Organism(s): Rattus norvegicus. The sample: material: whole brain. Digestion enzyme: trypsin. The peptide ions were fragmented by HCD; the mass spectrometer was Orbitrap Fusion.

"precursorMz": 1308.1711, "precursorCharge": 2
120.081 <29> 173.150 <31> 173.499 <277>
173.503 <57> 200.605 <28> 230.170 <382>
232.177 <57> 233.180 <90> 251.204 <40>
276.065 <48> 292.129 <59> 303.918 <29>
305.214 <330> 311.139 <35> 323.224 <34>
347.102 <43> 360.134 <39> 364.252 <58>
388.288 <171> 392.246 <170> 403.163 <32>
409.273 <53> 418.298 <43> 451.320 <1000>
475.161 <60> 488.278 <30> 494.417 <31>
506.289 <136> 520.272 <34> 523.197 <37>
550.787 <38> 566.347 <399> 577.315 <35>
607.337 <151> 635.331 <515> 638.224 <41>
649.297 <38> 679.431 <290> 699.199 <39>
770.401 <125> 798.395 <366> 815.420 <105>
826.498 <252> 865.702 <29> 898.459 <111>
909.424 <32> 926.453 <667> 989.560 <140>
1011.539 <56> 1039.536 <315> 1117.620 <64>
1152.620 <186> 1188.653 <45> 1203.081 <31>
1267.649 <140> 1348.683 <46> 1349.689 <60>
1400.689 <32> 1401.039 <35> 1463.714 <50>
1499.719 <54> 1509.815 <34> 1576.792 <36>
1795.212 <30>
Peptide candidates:
1. (tmtpro)-SNEYQLIDC(cam)AQYFLDK(tmtpro) (prob. 0.99)
Formula: C105[13C]14H181N23[15N]4O36S; Mass error: +1.6 ppm; Cleavages seen: 15 of 15; Observed mass: 2614.328 Da; Stretches of unproven order: none
Fragment ions:
120.081 <29> [F immonium] 173.150 <31> [none] 173.499 <277> [none]
173.503 <57> [none] 200.605 <28> [none] 230.170 <382> [none]
232.177 <57> [none] 233.180 <90> [none] 251.204 <40> [none]
276.065 <48> [int(DC(cam))] 292.129 <59> [int(YQ)] 303.918 <29> [none]
305.214 <330> [intact tag] 311.139 <35> [int(YF)] 323.224 <34> [none]
347.102 <43> [int(DC(cam)A)] 360.134 <39> [int(C(cam)AQ)] 364.252 <58> [a(1)]
388.288 <171> [none] 392.246 <170> [b(1)] 403.163 <32> [none]
409.273 <53> [none] 418.298 <43> [none] 451.320 <1000> [y(1)]
475.161 <60> [int(DC(cam)AQ)] 488.278 <30> [b(2)-H2O] 494.417 <31> [none]
506.289 <136> [b(2)] 520.272 <34> [none] 523.197 <37> [int(C(cam)AQY)]
550.787 <38> [none] 566.347 <399> [y(2)] 577.315 <35> [none]
607.337 <151> [a(3)] 635.331 <515> [b(3)] 638.224 <41> [none]
649.297 <38> [none] 679.431 <290> [y(3)] 699.199 <39> [none]
770.401 <125> [a(4)] 798.395 <366> [b(4)] 815.420 <105> [none]
826.498 <252> [y(4)] 865.702 <29> [none] 898.459 <111> [a(5)]
909.424 <32> [b(5)-NH3] 926.453 <667> [b(5)] 989.560 <140> [y(5)]
1011.539 <56> [a(6)] 1039.536 <315> [b(6)] 1117.620 <64> [y(6)]
1152.620 <186> [b(7)] 1188.653 <45> [y(7)] 1203.081 <31> [none]
1267.649 <140> [b(8)] 1348.683 <46> [y(8)] 1349.689 <60> [y(8) isotope]
1400.689 <32> [none] 1401.039 <35> [none] 1463.714 <50> [y(9)]
1499.719 <54> [none] 1509.815 <34> [none] 1576.792 <36> [y(10)]
1795.212 <30> [none]